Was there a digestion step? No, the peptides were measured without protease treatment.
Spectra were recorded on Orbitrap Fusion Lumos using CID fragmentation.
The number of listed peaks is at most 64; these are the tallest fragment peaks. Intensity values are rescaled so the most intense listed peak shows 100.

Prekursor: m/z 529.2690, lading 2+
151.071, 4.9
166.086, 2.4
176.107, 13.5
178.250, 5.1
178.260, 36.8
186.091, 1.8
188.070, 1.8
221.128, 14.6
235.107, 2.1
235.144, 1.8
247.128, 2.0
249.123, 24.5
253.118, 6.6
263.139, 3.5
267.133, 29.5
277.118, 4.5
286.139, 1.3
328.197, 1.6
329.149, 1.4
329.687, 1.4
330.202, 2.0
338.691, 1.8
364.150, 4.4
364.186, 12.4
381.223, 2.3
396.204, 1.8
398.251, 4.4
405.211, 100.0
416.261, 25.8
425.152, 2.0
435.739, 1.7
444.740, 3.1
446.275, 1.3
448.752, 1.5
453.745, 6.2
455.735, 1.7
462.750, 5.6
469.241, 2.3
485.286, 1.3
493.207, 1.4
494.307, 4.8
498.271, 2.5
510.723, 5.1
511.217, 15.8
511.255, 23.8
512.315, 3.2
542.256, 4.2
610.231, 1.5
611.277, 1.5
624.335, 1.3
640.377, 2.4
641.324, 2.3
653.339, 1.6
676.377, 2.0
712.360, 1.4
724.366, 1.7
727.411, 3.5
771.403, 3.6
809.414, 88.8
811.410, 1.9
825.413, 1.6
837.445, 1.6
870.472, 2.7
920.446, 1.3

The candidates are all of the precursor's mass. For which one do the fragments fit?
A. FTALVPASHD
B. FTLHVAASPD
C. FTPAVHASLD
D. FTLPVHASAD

Option: C; peptide: FTPAVHASLD.

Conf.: 99%
Peak annotations:
a2: 221.128
y2: 247.128
b2: 249.123
y8-H2O 2+: 396.204
y8 2+: 405.211
b9-H2O 2+: 453.745
y9 2+: 455.735
b9 2+: 462.750
b5-H2O: 498.271
y5: 542.256
y6: 641.324
b6: 653.339
y7: 712.360
y8: 809.414
b8: 811.410